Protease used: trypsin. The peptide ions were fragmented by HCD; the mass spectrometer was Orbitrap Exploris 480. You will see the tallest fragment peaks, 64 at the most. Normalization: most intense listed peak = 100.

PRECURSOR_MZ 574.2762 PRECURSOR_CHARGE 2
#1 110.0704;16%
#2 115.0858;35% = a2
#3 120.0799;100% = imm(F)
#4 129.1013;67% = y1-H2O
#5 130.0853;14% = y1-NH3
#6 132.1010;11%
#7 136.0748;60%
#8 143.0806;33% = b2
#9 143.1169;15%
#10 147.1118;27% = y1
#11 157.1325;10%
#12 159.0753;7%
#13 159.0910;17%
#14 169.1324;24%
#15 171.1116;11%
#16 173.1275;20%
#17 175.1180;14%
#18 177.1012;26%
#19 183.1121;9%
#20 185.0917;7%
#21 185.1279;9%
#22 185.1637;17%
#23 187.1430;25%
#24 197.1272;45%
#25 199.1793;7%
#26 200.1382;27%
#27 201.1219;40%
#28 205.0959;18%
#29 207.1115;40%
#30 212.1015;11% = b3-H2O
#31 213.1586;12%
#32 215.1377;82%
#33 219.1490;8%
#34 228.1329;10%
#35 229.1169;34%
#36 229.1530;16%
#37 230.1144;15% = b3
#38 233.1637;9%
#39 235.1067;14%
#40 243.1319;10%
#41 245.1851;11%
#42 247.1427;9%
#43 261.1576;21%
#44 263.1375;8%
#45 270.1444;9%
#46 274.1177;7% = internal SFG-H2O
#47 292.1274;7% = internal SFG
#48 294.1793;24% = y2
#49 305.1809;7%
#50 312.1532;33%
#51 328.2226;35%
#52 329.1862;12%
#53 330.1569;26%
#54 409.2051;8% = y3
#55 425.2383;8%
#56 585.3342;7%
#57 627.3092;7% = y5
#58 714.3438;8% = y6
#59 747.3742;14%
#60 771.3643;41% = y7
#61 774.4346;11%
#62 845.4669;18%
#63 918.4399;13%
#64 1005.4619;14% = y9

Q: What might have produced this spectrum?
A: AASFGSFADFK
ID confidence: 99%

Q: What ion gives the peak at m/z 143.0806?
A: The annotation at m/z 143.0806 is b2, which stands for the first 2 residues (AA), charge 1+.

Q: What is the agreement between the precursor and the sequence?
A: Computed m/z 574.2746, giving +2.8 ppm error.

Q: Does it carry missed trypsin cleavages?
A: Zero missed sites.